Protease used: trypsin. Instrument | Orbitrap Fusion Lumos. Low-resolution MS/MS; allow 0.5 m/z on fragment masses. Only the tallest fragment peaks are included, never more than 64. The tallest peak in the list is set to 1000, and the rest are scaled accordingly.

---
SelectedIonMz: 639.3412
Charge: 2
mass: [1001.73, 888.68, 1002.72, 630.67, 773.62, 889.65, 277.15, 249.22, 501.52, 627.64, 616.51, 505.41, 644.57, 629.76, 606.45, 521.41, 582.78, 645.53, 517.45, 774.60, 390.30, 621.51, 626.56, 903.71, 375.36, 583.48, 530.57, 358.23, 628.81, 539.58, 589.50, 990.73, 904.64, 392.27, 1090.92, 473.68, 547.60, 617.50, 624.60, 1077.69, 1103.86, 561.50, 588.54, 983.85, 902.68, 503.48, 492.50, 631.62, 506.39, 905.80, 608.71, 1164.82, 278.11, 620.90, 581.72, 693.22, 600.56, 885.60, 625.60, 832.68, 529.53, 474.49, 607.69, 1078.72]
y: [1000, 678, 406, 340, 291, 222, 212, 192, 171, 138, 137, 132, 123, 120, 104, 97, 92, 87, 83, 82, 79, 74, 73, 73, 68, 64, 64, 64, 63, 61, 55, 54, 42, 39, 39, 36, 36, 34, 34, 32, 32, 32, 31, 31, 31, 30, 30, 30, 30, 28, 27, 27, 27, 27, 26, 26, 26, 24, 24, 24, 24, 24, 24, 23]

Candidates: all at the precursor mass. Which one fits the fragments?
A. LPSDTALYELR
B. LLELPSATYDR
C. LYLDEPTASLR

C (LYLDEPTASLR).

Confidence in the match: 99%
Fragment assignments: a2 (249.22) | b2 (277.15) | y3 (375.36) | b3 (390.30) | y9(2+) (501.52) | b4 (505.41) | b4 iso1 (506.39) | y5-H2O (529.53) | y5-NH3 (530.57) | y5 (547.60) | y10(2+) (582.78) | a5 (606.45) | b5-H2O (616.51) | b5-H2O iso1 (617.50) | y6-H2O (626.56) | y6-NH3 (627.64) | y6-NH3 iso1 (628.81) | prec-H2O(2+) (630.67) | y6 (644.57) | y7 (773.62) | y7 iso1 (774.60) | b7 (832.68) | b8-H2O (885.60) | y8 (888.68) | y8 iso1 (889.65) | b8 (903.71) | b8 iso1 (904.64) | b9 (990.73) | y9 (1001.73) | y9 iso1 (1002.72) | b10 (1103.86) | y10 (1164.82)